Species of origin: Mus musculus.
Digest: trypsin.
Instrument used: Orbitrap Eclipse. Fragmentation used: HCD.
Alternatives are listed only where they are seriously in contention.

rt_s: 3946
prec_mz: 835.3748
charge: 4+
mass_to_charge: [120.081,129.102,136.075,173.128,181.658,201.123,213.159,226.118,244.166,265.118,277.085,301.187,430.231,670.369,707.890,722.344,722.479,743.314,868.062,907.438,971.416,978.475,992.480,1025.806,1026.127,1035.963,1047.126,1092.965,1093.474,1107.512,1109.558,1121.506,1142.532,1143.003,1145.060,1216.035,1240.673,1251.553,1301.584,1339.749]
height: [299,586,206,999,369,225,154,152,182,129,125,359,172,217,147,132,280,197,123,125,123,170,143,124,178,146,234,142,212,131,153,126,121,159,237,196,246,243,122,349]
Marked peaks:
173.128 → a2
129.102 → y1-H2O
301.187 → y3
120.081 → imm. F
1251.553 → y22 2+
201.123 → b2
1093.474 → y19 2+ isotope
1216.035 → y21 2+
244.166 → y2
430.231 → y4
978.475 → y9
1092.965 → y19 2+
1107.512 → y10
907.438 → y8
971.416 → y17 2+
Candidate: TVM[Oxidation]ENFVAFVDKC[Propionamide]C[Carbamidomethyl]AADDKEAC[Carbamidomethyl]FAVEGPK, long shot, 35%
Neutral mass: 3337.470 Da